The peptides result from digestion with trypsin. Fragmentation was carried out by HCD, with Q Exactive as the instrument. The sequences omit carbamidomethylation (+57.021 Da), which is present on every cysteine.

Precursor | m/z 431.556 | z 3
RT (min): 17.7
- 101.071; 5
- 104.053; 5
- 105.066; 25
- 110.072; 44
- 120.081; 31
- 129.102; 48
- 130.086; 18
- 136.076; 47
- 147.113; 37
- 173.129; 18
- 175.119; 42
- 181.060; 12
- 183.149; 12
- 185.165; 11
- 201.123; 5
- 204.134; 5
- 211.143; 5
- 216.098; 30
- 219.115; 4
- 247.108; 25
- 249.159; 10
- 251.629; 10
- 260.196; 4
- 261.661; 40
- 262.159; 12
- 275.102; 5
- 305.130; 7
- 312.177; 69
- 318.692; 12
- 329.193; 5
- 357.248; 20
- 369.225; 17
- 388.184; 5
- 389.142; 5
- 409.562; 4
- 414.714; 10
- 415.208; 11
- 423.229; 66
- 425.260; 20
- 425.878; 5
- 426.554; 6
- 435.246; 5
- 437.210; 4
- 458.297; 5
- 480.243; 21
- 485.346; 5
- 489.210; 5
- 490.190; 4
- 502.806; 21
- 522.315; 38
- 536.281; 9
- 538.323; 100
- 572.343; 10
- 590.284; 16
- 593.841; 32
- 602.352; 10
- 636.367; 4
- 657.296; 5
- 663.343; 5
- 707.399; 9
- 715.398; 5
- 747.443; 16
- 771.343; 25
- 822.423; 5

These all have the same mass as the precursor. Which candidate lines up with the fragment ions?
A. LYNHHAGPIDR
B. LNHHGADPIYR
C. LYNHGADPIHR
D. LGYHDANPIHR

Candidate D. Counting the matched b and y ions gives 2 for A, 4 for B, 7 for C and 12 for D.

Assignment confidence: 0.99
Fragment annotation:
imm H: 110.07
imm Y: 136.08
y1: 175.12
y4++: 261.66
y2: 312.18
y3: 425.26
p-NH3+++: 425.88
y8++: 480.24
y4: 522.32
y10++: 590.28
y5: 636.37
b6: 657.30
y6: 707.40
b7: 771.34
y7: 822.42